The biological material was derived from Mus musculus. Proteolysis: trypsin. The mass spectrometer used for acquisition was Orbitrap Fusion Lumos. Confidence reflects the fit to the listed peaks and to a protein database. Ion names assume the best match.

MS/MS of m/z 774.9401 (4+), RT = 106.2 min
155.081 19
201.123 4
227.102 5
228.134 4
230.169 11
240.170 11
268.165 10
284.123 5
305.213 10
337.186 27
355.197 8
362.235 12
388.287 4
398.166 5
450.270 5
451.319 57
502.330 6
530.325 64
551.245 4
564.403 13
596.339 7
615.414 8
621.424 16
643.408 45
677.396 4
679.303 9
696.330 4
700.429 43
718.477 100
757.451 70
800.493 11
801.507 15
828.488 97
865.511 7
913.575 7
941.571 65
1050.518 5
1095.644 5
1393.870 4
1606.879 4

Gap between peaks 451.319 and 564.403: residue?
The gap amounts to 113.084; the matching residue is leucine or isoleucine (L/I) at residue mass 113.084.

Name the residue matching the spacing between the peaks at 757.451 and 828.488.
It works out to 71.037, which fits alanine (A) (residue mass 71.037).

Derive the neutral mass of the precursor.
In daltons, 3095.731, from (m/z − 1.00728) × 4.

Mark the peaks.
451.32 [y1 +K(tmtpro)] | 564.40 [y2 +I] | 621.42 [y3 +G] | 718.48 [y4 +P] | 865.51 [y5 +M(ox)] | 362.24 [b1 +(tmtpro)-G] | 530.33 [b3 +PA] | 643.41 [b4 +I] | 700.43 [b5 +G] | 757.45 [b6 +G] | 828.49 [b7 +A] | 941.57 [b8 +L] | 1095.64 [b10 +PG] | 502.33 [a3] | 615.41 [a4] | 800.49 [a7] | 913.58 [a8] | 155.08 [internal PG] | 201.12 [internal IS] | 227.10 [internal PE] | 228.13 [internal NL] | 268.17 [internal LPG] | 284.12 [internal GPE] | 355.20 [internal PGIS] | 398.17 [internal PEGN] | 596.34 [internal PGISIQ] | 305.21 [tag ion]

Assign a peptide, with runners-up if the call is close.
1. (tmtpro)-GPAIGGALPGISIQGPEGNLQM(ox)PGIK(tmtpro)	99%

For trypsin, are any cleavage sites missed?
No.

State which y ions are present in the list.
y1, y2, y3, y4 and y5.

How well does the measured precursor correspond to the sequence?
The expected m/z is 774.9397, making the error +0.5 ppm.